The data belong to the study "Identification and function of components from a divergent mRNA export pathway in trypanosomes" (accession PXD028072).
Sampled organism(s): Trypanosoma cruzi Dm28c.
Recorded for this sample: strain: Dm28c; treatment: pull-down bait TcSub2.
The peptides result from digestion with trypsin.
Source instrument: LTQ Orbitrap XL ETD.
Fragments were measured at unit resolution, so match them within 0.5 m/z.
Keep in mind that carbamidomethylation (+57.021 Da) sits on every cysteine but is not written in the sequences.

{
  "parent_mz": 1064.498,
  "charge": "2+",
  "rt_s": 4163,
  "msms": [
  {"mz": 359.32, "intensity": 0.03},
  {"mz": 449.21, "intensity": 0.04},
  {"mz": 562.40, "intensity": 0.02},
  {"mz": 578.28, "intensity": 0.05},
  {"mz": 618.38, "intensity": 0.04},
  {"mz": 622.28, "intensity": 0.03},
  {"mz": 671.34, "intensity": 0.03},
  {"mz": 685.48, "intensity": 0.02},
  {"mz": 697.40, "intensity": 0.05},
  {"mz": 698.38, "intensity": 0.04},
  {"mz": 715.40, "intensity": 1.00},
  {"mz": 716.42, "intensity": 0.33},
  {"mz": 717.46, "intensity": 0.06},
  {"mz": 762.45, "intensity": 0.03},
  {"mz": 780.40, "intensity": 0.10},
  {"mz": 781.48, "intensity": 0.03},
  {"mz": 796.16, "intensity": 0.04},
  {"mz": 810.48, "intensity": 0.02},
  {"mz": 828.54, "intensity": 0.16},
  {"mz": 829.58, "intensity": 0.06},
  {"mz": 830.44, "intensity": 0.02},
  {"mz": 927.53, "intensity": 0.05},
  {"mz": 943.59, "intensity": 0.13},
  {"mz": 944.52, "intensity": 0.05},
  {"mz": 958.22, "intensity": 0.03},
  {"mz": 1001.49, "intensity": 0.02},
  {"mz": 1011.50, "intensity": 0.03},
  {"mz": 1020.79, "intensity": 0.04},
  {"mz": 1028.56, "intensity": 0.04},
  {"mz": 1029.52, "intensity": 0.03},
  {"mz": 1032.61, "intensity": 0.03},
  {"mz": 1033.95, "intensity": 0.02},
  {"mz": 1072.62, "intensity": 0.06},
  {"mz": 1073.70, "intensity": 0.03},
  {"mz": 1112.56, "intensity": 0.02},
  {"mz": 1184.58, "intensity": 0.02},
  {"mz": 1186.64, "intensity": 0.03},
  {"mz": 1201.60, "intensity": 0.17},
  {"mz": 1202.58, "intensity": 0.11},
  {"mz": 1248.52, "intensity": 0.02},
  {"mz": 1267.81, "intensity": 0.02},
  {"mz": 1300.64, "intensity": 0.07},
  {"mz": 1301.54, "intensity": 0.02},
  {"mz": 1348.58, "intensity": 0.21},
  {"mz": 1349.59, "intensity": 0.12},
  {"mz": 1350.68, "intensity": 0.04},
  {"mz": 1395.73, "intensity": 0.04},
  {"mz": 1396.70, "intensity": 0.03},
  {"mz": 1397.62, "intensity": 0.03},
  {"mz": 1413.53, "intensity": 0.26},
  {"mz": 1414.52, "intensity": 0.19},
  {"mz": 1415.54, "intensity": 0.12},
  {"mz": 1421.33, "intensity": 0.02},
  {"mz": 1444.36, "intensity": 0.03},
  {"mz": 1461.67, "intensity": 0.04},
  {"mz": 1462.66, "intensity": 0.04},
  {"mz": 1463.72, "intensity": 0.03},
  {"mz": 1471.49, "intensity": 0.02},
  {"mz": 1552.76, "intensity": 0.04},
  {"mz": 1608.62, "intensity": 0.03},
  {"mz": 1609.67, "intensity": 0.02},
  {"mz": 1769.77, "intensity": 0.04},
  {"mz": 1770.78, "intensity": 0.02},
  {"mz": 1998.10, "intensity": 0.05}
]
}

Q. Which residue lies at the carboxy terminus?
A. Arginine, written R.

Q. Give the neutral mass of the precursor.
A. 2126.981 Da, i.e. (m/z − 1.00728) × 2.

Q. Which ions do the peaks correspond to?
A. 359.32 [y3], 618.38 [y6], 715.40 [y7], 828.54 [y8], 943.59 [y9], 1072.62 [y10], 1201.60 [y11], 1348.58 [y12], 1461.67 [y13], 449.21 [b4], 780.40 [b7], 927.53 [b8], 1300.64 [b11], 1413.53 [b12], 1769.77 [b16], 697.40 [y7-H2O], 810.48 [y8-H2O], 1184.58 [y11-NH3], 762.45 [b7-H2O], 1395.73 [b12-H2O], 1028.56 [a9], 716.42 [y7 iso1], 781.48 [b7 iso1], 829.58 [y8 iso1], 944.52 [y9 iso1], 1073.70 [y10 iso1], 1202.58 [y11 iso1], 1301.54 [b11 iso1], 1349.59 [y12 iso1], 1396.70 [b12-H2O iso1], 1414.52 [b12 iso1], 1462.66 [y13 iso1], 1770.78 [b16 iso1]

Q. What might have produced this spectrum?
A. FDADAFLFEEDIPSATSPR - almost certain

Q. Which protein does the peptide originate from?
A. Uncharacterized protein (TCDM_04873, V5DGF4), residues 392 to 410.

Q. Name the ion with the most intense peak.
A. You are looking at y7 at m/z 715.40, which corresponds to the last 7 residues (PSATSPR), charge 1+.

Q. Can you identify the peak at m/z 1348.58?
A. At m/z 1348.58 the ion is y12, which denotes the last 12 residues (FEEDIPSATSPR), charge 1+.

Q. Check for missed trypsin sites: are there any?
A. It has none.